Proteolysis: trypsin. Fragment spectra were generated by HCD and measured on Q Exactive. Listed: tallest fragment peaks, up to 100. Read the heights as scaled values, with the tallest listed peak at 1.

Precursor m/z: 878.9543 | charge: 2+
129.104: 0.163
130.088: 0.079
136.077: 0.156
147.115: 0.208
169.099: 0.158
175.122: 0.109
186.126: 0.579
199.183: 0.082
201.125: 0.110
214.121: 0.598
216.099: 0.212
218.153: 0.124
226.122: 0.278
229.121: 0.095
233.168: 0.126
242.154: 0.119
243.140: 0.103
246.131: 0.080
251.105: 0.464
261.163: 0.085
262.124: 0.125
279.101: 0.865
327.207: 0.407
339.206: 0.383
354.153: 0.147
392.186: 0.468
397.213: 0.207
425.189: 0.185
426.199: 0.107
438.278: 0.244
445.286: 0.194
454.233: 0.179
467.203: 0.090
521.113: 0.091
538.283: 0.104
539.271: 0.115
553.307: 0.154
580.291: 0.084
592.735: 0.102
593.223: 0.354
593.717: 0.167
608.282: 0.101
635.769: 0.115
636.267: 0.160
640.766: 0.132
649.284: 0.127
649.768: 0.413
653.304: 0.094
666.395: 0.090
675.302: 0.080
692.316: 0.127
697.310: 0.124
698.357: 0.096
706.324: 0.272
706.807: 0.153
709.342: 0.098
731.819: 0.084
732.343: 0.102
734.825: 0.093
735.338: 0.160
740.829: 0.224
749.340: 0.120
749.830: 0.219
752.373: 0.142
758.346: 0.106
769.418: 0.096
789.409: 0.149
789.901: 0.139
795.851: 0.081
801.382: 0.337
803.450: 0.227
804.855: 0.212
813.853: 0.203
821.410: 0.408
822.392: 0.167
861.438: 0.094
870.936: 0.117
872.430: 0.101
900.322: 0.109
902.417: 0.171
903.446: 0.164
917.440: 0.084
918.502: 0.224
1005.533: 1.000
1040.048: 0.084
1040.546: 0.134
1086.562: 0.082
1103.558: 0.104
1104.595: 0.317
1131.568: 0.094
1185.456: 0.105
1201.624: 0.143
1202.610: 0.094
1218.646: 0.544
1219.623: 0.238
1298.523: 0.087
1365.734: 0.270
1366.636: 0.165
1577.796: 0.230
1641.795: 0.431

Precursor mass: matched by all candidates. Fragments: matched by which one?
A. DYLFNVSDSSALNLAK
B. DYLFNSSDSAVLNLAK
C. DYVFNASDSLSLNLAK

A fits best. Matched fragment ions of the b and y series: 10 for A, 7 for B and 3 for C.

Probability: 0.99
Interpreted peaks:
- y10, 1005.53
- b2, 279.10
- y12, 1218.65
- b3, 392.19
- a2, 251.11
- y11, 1104.60
- y9, 918.50
- y1, 147.12
- y4, 445.29
- y1-H2O, 129.10
- b5-NH3, 636.27
- b6-NH3, 735.34
- imm(Y), 136.08
- y12-NH3, 1201.62
- b6, 752.37
- y2, 218.15
- y2-NH3, 201.13
- b5, 653.30
- y1-NH3, 130.09